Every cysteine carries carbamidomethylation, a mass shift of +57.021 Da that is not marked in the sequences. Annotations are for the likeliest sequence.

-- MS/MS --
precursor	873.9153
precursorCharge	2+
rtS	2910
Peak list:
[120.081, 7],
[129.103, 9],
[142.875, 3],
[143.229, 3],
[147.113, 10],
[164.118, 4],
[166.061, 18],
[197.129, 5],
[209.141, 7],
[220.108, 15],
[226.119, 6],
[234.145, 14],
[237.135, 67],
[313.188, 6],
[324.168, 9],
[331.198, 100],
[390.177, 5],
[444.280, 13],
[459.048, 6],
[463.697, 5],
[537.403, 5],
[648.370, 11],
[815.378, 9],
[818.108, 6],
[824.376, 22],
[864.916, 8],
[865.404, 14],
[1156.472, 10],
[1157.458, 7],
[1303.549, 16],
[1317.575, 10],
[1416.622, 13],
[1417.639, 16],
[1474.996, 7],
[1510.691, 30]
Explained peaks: 147.113 y1 | 234.145 y2 | 331.198 y3 | 444.280 y4 | 648.370 y6 | 1510.691 y14 | 824.376 y15++ | 237.135 b2 | 324.168 b3 | 1156.472 b11 | 1303.549 b12 | 1416.622 b13 | 129.103 y1-H2O | 313.188 y3-H2O | 815.378 y15-H2O++ | 209.141 a2 | 864.916 precursor-H2O++ | 865.404 precursor-NH3++ | 120.081 imm. F
Peptide matches:
1. VHSDSETDDIGFIPSK - 99%
Modifications: none | Precursor mass error: +3.0 ppm | Cleavages seen: 9 of 15 | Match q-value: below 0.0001 | Order not shown by the fragments: D4-I10

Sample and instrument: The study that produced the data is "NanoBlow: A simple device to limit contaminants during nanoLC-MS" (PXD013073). This sample is of Mus musculus origin. Experimental condition: material: brain tryptic digest; dose: 100 ng peptide injected. Protein cleavage by trypsin. The spectra come from Q Exactive, and fragmentation was by HCD.